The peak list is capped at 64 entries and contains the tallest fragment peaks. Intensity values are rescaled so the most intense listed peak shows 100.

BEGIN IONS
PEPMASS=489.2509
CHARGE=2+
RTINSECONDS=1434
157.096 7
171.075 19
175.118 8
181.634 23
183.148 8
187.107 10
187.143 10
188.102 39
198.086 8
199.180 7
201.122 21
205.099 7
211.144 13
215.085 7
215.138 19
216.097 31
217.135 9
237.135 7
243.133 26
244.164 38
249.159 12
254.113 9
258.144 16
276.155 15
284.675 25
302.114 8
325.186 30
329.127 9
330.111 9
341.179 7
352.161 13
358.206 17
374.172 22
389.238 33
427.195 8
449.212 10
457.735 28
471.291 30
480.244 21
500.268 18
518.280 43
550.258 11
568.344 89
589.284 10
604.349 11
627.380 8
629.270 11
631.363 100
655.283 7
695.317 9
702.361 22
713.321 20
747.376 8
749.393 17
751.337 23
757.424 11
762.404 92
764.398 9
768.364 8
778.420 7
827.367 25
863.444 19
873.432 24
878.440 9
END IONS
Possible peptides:
1. NTMIELEK 0.99
PTMs: none
Theoretical neutral mass: 976.4899 Da
Precursor error: -2.7 ppm
Explained intensity: 38%
Bonds covered: 6 of 7
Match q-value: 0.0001
From protein: Vacuolar protein-sorting-associated protein 24 (VPS24, P36095)
Order not fixed by the main ion series: E7-K8
Annotated peaks: y5 at 631.363 | y6 at 762.404 | y4 at 518.280 | a2 at 188.102 | y3 at 389.238 | b2 at 216.097 | internal MIE at 374.172 | precursor-H2O 2+ at 480.244 | y7 at 863.444 | y4-H2O at 500.268 | y2-H2O at 258.144 | y2 at 276.155 | b3-H2O at 329.127 | b3-NH3 at 330.111 | b2-H2O at 198.086

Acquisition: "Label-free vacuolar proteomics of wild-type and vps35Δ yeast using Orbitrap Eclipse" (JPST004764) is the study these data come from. The origin of the sample is Saccharomyces cerevisiae. The sample: strain: BY4741; material: isolated vacuoles; genotype: vps35 deletion; time: stationary phase. The protein sample was treated with trypsin for digestion. Data were collected with HCD fragmentation on Orbitrap Eclipse.